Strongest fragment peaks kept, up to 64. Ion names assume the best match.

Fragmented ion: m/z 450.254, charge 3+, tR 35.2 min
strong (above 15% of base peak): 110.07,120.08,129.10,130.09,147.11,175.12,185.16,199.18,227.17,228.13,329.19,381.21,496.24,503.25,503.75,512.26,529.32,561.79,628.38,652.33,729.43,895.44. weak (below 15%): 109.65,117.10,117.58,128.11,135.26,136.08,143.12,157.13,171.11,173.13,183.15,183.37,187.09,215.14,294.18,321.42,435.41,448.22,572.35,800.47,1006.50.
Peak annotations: 147.11 (y1 +K), 294.18 (y2 +F), 381.21 (y3 +S), 496.24 (y4 +N[+0.9840]), 652.33 (y6 +GV), 895.44 (y8 +DK), 512.26 (y9++ +Q), 561.79 (y10++ +V), 227.17 (b2 +IL), 129.10 (y1-H2O), 130.09 (y1-NH3), 503.25 (y9-H2O++), 503.75 (y9-NH3++), 199.18 (a2), 228.13 (int VQ), 120.08 (Imm-F)
Peptide: ILVQDKGVN[+0.9840]SFK (very high, 99%)
Modified residues: deamidation on N9; Elemental formula: C61H101N15O19; Cleavages seen: 8 of 11; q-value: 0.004; Source protein: Dihydropyrimidinase (DPYS, Q14117); Precursor neutral mass: 1347.740 Da; Residues whose order the peaks leave open: D5-K6, G7-V8

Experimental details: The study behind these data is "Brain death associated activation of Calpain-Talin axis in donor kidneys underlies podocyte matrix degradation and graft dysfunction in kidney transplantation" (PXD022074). The sample was sourced from Homo sapiens. Proteins were proteolysed with trypsin. Spectra were acquired on Q Exactive HF.